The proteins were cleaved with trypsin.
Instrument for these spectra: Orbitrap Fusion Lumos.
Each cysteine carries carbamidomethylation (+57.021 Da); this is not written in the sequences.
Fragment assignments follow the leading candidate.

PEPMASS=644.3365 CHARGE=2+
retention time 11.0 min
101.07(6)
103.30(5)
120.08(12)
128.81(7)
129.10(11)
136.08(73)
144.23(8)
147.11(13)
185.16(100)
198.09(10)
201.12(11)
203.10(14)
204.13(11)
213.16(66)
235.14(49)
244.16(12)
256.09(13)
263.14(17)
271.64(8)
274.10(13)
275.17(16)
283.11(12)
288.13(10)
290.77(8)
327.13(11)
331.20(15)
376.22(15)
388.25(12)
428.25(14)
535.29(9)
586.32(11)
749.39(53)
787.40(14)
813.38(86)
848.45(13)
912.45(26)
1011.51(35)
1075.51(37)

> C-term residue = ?
Residue: lysine (K).

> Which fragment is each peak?
y1 +K 147.11
y2 +G 204.13
y3 +A 275.17
y4 +L 388.25
y5 +M(ox) 535.29
y7 +YD 813.38
y8 +V 912.45
y9 +Y 1075.51
b2 +VL 213.16
b3 +Y 376.22
y1-H2O 129.10
y6-CH4SO 586.32
y7-CH4SO 749.39
y8-CH4SO 848.45
a2 185.16
int(YV-CO) 235.14
int(YV) 263.14
Imm-Y 136.08

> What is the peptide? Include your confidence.
VLYVYDM(ox)LAGK
Match confidence: 0.99

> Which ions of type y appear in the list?
y1, y2, y3, y4, y5, y7, y8 and y9.

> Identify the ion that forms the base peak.
m/z 185.16 represents a2, namely the first 2 residues (VL), charge 1+, minus CO.

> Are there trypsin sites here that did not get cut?
None were missed.

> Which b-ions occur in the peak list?
b2 and b3.